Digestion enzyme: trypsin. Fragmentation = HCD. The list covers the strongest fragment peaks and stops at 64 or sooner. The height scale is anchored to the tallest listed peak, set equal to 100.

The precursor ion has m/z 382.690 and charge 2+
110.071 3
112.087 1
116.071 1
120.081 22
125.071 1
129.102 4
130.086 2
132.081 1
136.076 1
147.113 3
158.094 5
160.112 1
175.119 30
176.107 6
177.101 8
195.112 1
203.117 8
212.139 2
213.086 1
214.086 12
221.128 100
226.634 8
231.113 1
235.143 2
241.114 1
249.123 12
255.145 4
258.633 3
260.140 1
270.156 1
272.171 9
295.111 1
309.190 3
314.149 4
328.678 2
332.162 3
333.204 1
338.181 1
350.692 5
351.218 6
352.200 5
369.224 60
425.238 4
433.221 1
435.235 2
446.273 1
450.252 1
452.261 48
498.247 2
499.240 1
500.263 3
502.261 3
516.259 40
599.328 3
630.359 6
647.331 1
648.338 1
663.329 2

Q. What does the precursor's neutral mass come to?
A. (m/z − 1.00728) × 2 = 763.365 Da.

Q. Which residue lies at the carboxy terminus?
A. That is arginine (R).

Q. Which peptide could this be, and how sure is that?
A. TFM(+15.99)PPR
Estimated confidence: 0.99

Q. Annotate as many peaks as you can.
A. 112.087 imm(R-NH3), 120.081 imm(F), 158.094 y1-NH3, 175.119 y1, 195.112 internal-PP, 221.128 a2, 226.634 y4-CH4SO++, 231.113 b2-H2O, 249.123 b2, 255.145 y2-NH3, 258.633 y4++, 272.171 y2, 295.111 internal-FM(+15.99), 332.162 b3-CH4SO, 350.692 precursor-CH4SO++, 352.200 y3-NH3, 369.224 y3, 452.261 y4-CH4SO, 498.247 y4-H2O, 516.259 y4, 599.328 y5-CH4SO, 663.329 y5

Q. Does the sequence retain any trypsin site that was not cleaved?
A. Zero missed sites.

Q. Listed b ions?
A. b2.

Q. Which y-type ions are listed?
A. y1, y2, y3, y4 and y5.

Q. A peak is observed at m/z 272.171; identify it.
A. m/z: 272.171 | Ion: y2 | Description: the last 2 residues (PR), charge 1+